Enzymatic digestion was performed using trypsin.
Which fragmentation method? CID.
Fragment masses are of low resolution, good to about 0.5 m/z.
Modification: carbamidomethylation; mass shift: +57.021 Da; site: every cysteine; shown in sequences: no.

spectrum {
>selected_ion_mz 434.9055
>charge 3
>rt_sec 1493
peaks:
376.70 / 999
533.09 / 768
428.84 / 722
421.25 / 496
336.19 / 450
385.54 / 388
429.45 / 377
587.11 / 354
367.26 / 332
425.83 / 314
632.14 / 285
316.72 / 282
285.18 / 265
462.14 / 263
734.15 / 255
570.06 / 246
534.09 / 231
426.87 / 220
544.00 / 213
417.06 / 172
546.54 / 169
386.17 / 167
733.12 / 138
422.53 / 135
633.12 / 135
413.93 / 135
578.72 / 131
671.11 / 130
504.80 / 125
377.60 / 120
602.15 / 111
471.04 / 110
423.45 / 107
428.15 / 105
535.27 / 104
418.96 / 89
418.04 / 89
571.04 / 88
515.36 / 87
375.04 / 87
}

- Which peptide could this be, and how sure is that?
  RAGADVTVASVEK, probability 0.99

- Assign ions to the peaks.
    375.04 y3
  462.14 y4
  533.09 y5
  632.14 y6
  316.72 y6++
  733.12 y7
  367.26 y7++
  471.04 b5
  570.06 b6
  671.11 b7
  336.19 b7++
  385.54 b8++
  421.25 b9++
  578.72 b12++
  376.70 b8-H2O++
  428.84 parent-H2O+++
  534.09 y5 13C
  571.04 b6 13C
  633.12 y6 13C

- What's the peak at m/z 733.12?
  The ion y7 gives the peak at m/z 733.12; it corresponds to the last 7 residues (TVASVEK), charge 1+.

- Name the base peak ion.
  m/z 376.70 = b8-H2O++; the first 8 residues (RAGADVTV), charge 2+ after loss of water.